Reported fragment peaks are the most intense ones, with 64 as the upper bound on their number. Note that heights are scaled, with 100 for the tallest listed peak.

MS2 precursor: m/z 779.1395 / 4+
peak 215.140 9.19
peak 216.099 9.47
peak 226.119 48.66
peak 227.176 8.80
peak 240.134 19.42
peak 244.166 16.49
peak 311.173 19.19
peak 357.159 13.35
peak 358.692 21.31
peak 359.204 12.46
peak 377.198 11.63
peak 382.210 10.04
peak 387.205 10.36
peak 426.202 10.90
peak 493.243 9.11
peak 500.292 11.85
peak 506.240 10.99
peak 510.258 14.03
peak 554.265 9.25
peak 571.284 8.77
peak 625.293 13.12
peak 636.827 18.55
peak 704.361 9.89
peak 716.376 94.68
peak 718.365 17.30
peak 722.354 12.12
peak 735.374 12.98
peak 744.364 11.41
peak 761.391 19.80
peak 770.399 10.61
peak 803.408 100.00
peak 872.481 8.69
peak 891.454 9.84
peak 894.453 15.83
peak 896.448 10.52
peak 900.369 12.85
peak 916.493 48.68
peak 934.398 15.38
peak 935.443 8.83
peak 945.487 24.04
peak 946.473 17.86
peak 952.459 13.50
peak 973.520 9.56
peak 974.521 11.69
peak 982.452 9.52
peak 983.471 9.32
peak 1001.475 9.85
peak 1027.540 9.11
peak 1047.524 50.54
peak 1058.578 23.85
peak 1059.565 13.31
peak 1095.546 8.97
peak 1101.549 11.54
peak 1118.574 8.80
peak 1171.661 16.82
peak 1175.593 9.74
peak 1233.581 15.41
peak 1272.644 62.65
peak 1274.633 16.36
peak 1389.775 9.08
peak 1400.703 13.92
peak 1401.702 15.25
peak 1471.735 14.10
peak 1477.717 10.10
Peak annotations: 377.198 (y3 +MAR), 506.240 (y4 +E), 716.376 (y6 +PL), 358.692 (y6^2), 803.408 (y7 +S), 916.493 (y8 +L), 1047.524 (y9 +M), 1175.593 (y10 +Q), 1272.644 (y11 +P), 636.827 (y11^2), 1400.703 (y13 +GA), 1471.735 (y14 +A), 891.454 (y17^2 +PNV), 761.391 (b7), 1274.633 (y25-18^2), 744.364 (b7-17), 1001.475 (b10-18), 215.140 (TL internal), 226.119 (PQ internal), 311.173 (PNV internal), 357.159 (PQM internal), 382.210 (PNVA internal), 426.202 (VDPN internal), 1401.702 (y13 isotope)
Possible peptides:
1. TTMTLNVNSGVVDPNVAGAPQMLSPLEMAR (0.90)
Modifications: none; Chemical formula: C131H221N37O44S3; Calculated mass: 3112.5355 Da; Precursor error: -2.1 ppm; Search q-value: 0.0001; Neutral mass: 3112.529 Da; Order taken from the database: T1-V7, N8-D13, P14-V16, G18-A19, P25-L26, M28-R30

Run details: Material from Maribacter sp. MAR_2009_72 was analysed. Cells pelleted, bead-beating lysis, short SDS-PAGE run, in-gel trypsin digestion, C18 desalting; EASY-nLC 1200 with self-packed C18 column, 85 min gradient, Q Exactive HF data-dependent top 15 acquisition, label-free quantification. The sample: strain: MAR_2009_72 (DSM 29384); material: cells; medium: HaHa_100V with 0.3 g/L casamino acids; treatment: galactose; dose: 2 g/L; time: harvest at OD600 0.25. The proteins underwent trypsin digestion. Setup: Q Exactive HF, HCD.